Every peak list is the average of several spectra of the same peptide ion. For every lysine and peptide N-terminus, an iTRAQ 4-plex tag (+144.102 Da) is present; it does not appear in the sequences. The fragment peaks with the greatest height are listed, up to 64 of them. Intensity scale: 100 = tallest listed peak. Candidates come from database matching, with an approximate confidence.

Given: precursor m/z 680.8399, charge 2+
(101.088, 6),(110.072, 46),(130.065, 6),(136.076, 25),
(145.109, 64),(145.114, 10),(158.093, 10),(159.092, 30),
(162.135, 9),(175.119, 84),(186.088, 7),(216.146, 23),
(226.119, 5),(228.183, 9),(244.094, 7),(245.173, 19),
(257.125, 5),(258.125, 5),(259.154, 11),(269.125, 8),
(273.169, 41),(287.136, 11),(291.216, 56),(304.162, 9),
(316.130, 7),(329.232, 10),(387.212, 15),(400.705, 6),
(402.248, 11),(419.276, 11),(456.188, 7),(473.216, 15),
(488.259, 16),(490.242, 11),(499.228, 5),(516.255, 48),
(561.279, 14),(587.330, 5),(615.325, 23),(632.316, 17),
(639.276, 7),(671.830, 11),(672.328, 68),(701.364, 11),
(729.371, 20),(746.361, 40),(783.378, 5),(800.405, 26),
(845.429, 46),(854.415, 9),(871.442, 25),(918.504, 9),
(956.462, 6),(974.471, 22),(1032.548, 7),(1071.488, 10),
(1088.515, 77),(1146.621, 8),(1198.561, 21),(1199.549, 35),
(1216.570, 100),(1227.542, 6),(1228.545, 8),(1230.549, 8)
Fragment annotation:
145.109: intact tag
158.093: y1-17
159.092: imm(W)
175.119: y1
186.088: int. NA
244.094: int. NE
245.173: a1
257.125: int. NAA
258.125: int. AW
273.169: b1
287.136: y2-17
304.162: y2
316.130: int. WE
387.212: b2
473.216: y3-17
488.259: a3
490.242: y3
499.228: b3-17
516.255: b3
561.279: y4
587.330: a4
615.325: b4
632.316: y5
671.830: p-18^2
672.328: p-17^2
701.364: a5
729.371: b5
746.361: y6
783.378: b6-17
800.405: b6
845.429: y7
854.415: b7-17
871.442: b7
956.462: y8-18
974.471: y8
1071.488: y9-17
1088.515: y9
Best candidate: QNEVNAAWER
ID confidence: 99%
Modifications: only the fixed ones | Elemental formula: C55[13C]3H89N18[15N]O19 | Cleavages seen: 9 of 9

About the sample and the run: The material is from Plasmodium falciparum. Frag. method: HCD.